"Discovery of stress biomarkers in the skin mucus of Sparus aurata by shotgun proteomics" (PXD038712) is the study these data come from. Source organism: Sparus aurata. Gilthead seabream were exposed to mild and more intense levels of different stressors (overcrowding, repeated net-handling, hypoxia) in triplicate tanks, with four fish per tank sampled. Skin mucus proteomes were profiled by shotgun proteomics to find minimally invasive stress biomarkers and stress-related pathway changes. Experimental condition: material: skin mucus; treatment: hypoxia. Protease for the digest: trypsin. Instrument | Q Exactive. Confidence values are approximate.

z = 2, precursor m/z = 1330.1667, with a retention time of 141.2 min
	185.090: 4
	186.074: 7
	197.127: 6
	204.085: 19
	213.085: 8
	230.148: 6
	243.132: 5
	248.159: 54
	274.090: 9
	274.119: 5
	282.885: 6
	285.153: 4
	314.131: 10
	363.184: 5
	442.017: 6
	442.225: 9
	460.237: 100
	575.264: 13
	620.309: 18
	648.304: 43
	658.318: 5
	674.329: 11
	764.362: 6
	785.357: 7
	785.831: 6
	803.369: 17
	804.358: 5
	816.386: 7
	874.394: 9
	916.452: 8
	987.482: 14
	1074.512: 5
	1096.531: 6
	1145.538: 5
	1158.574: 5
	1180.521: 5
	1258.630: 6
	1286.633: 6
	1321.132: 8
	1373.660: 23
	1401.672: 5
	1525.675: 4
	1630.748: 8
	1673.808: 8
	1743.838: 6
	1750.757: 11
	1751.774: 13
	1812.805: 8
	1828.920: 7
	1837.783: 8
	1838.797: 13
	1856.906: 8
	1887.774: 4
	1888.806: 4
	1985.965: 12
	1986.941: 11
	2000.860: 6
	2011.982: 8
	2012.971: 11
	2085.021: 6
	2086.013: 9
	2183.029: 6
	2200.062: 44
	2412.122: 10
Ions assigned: 248.16 = y2 +TK, 363.18 = y3 +D, 460.24 = y4 +P, 575.26 = y5 +D, 674.33 = y6 +V, 803.37 = y7 +E, 916.45 = y8 +I, 1158.57 = y10 +EL, 1286.63 = y11 +Q, 1401.67 = y12 +D, 2011.98 = y18, 648.30 = b5, 874.39 = b7 +PE, 987.48 = b8 +I, 1074.51 = b9 +S, 1145.54 = b10 +A, 1258.63 = b11 +L, 1373.66 = b12 +D, 1630.75 = b14 +QE, 1743.84 = b15 +L, 1856.91 = b16 +I, 1985.97 = b17 +E, 2085.02 = b18 +V, 2200.06 = b19 +D, 2412.12 = b21 +PD, 230.15 = y2-H2O, 442.23 = y4-H2O, 785.36 = y7-H2O, 2183.03 = b19-NH3, 620.31 = a5, 1828.92 = a16, 1321.13 = prec-H2O(2+), 185.09 = internal DP-CO, 197.13 = internal VP, 213.09 = internal DP, 243.13 = internal EI, 314.13 = internal PDT, 2012.97 = y18+i, 2086.01 = b18+i
Candidate sequences:
1. RDNYVPEISALDQELIEVDPDTK (prob. 90%)
Modified residues: none | Theoretical neutral mass: 2658.3025 Da | Precursor mass error: +6.2 ppm | Matched intensity: 74% | From protein: Small ribosomal subunit protein eS17 (LOC115579804, A0A671U8A4) | Residues: 82-104 | Organism: Sparus aurata | Stretches of unproven order: R1-V5, P6-E7, T22-K23